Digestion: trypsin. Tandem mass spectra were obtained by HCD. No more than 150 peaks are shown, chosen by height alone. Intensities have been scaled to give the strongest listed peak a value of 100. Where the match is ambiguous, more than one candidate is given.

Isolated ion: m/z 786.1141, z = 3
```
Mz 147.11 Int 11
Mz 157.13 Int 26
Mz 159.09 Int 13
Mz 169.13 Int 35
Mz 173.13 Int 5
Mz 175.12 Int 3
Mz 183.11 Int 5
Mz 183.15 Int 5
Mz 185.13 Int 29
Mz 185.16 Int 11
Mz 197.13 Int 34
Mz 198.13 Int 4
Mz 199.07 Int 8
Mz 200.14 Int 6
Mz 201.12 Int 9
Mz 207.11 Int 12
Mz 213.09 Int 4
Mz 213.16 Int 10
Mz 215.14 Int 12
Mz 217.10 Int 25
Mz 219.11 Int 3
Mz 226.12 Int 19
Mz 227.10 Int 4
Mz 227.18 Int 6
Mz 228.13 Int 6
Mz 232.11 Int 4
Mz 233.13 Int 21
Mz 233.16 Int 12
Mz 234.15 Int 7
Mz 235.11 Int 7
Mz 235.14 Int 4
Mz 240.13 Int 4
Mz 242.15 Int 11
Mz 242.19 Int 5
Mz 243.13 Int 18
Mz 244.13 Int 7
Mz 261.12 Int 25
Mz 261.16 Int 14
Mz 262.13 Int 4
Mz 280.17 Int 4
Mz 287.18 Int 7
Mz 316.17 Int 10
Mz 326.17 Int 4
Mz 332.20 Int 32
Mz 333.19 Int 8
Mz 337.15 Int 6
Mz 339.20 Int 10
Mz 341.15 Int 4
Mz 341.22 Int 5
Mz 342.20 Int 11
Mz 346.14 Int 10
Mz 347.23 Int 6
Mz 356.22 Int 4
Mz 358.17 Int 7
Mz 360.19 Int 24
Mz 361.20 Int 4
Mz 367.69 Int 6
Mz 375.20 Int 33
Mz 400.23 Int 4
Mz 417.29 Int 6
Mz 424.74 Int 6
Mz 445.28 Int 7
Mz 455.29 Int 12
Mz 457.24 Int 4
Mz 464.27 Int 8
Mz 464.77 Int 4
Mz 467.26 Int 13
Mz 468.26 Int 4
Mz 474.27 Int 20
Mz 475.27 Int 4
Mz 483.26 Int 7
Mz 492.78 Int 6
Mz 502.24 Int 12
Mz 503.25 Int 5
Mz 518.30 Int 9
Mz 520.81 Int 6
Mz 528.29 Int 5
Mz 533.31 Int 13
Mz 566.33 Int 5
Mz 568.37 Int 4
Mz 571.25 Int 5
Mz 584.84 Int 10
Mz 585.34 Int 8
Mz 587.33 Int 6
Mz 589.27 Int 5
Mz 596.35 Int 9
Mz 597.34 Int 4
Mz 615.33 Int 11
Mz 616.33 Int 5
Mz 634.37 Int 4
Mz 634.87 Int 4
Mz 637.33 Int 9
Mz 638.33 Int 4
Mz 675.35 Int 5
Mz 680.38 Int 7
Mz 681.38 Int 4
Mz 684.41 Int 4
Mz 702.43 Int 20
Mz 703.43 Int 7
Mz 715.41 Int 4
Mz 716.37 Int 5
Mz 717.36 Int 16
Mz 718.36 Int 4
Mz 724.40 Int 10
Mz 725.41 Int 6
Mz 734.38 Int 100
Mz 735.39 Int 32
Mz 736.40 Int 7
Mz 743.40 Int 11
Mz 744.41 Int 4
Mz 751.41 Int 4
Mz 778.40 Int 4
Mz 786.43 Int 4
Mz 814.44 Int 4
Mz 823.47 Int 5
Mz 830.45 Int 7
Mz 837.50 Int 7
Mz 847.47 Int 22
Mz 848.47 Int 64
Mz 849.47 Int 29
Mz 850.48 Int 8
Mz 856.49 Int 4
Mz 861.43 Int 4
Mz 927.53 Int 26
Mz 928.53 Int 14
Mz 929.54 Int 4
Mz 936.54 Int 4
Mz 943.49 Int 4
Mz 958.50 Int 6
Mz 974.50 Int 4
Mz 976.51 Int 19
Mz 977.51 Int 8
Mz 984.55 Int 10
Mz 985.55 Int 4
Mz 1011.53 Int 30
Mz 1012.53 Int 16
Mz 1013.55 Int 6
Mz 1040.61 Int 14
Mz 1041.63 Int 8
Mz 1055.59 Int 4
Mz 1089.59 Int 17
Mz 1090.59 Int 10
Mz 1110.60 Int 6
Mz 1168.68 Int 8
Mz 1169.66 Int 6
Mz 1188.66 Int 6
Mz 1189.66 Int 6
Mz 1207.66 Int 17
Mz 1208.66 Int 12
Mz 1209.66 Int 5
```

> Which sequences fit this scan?
LAFIKEPQIQVLELPYVNNK - 99%

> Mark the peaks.
- 147.11: y1
- 157.13: a2
- 185.13: b2
- 244.13: y2-NH3
- 261.16: y2
- 332.20: b3
- 339.20: internal PQI
- 341.22: internal IQV
- 342.20: internal VLE
- 358.17: y3-NH3
- 360.19: internal PYV
- 361.20: internal PYV iso1
- 367.69: y6++
- 375.20: y3
- 417.29: a4
- 445.28: b4
- 455.29: internal VLEL
- 457.24: y4-NH3
- 464.27: b8++
- 464.77: b8++ iso1
- 467.26: internal PQIQ
- 474.27: y4
- 475.27: y4 iso1
- 483.26: internal KEPQ
- 503.25: internal ELPY
- 518.30: internal FIKE
- 520.81: b9++
- 566.33: internal PQIQV
- 584.84: b10++
- 585.34: b10++ iso1
- 634.37: b11++
- 634.87: b11++ iso1
- 637.33: y5
- 684.41: b6-H2O
- 702.43: b6
- 703.43: b6 iso1
- 715.41: y12++
- 717.36: y6-NH3
- 718.36: y6-NH3 iso1
- 734.38: y6
- 735.39: y6 iso1
- 736.40: y6 iso2
- 830.45: y7-NH3
- 847.47: y7
- 927.53: b8
- 928.53: b8 iso1
- 929.54: b8 iso2
- 958.50: y8-H2O
- 976.51: y8
- 977.51: y8 iso1
- 1040.61: b9
- 1089.59: y9
- 1090.59: y9 iso1
- 1168.68: b10
- 1188.66: y10
- 1189.66: y10 iso1

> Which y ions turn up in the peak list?
y1, y2, y3, y4, y5, y6, y7, y8, y9, y10 and y12.

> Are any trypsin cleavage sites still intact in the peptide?
The count is 1, after K5.